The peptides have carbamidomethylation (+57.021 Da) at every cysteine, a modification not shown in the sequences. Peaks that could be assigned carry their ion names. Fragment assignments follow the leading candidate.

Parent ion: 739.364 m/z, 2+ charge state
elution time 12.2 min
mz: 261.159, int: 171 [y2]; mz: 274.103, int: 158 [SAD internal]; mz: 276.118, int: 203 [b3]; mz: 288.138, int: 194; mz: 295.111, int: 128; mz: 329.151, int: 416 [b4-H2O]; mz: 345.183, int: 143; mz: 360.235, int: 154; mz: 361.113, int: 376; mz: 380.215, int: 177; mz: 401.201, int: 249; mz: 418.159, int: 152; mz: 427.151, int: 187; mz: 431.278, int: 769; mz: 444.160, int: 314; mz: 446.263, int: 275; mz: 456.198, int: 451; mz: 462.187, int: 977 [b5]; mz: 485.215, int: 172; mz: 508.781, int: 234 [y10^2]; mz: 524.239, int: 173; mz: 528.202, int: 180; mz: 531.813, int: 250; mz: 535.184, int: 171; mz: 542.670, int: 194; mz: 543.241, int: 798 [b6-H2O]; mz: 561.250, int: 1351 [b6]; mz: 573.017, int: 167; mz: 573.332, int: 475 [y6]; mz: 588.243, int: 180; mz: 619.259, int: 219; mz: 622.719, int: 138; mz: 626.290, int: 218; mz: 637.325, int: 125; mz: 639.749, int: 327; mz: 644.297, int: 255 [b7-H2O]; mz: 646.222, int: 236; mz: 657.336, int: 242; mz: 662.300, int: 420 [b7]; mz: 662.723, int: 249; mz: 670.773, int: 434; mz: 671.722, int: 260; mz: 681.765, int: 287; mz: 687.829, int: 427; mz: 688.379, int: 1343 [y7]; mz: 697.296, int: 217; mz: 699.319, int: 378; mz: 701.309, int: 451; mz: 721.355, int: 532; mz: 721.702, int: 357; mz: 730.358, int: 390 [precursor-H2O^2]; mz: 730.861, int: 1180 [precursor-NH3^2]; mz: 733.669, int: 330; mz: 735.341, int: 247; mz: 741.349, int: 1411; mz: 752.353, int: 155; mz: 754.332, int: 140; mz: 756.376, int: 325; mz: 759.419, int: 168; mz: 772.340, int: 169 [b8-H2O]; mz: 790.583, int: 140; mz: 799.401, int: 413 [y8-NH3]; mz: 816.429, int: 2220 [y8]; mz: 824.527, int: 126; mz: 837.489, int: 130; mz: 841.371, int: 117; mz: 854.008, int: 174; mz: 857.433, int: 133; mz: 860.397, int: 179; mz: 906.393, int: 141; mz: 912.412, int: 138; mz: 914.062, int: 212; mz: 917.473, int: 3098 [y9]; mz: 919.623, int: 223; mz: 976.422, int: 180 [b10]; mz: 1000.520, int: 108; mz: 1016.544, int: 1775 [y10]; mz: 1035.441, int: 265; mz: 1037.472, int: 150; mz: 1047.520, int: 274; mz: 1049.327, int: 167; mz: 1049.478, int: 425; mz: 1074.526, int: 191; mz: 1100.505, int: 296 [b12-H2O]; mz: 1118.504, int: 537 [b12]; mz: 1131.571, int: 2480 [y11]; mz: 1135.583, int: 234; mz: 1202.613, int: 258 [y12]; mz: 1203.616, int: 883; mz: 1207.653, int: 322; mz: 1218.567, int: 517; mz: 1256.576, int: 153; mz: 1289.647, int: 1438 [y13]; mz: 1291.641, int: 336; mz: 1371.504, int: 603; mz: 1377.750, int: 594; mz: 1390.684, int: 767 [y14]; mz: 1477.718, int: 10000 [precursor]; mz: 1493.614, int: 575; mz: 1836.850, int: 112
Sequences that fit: {"STSADVTQDAAAVNK": "firm"}
Chemical formula: C59H100N18O26 | Matched intensity: 61% | Bonds covered: 12 of 14 | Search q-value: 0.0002 | Measured neutral mass: 1476.713 Da | Order not shown by the fragments: N14-K15

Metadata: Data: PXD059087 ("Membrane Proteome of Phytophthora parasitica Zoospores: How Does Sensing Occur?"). The sample originates from Phytophthora nicotianae. Proteolytic enzyme: trypsin. Data acquired on timsTOF Pro.